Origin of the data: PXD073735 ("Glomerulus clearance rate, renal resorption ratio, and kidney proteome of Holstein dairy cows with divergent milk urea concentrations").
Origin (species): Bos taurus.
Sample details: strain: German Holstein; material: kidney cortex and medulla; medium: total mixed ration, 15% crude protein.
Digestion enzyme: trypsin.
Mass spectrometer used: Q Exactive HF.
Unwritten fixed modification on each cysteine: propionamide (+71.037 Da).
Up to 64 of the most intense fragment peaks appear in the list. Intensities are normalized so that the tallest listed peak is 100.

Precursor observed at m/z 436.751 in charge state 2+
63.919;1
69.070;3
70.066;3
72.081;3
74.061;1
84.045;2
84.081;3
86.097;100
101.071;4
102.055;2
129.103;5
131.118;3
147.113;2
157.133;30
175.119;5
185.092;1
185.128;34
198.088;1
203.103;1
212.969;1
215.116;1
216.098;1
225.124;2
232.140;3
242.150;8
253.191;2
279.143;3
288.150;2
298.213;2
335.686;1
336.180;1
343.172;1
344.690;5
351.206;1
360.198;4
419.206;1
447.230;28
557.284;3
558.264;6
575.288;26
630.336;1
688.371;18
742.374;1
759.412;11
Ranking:
  IAIQSQGR	0.99
Calculated monoisotopic mass: 871.4876 Da; Explained intensity: 89%; Cleavages seen: 7 of 7; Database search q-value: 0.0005; Protein match: Tubulointerstitial nephritis antigen (TINAG, Q3SZI1); Taxon: Bos taurus; Residues the ladder does not order: none
Peak annotations:
* 175.119 = y1+
* 232.140 = y2+
* 360.198 = y3+
* 447.230 = y4+
* 575.288 = y5+
* 288.150 = y5++
* 688.371 = y6+
* 344.690 = y6++
* 759.412 = y7+
* 185.128 = b2+
* 298.213 = b3+
* 215.116 = y2-NH3+
* 343.172 = y3-NH3+
* 557.284 = y5-H2O+
* 558.264 = y5-NH3+
* 279.143 = y5-H2O++
* 335.686 = y6-H2O++
* 336.180 = y6-NH3++
* 157.133 = a2+
* 198.088 = int. QS-H2O
* 216.098 = int. QS
* 242.150 = int. IQ
* 84.045 = Q-NH3 immonium
* 86.097 = L/I immonium
* 101.071 = Q immonium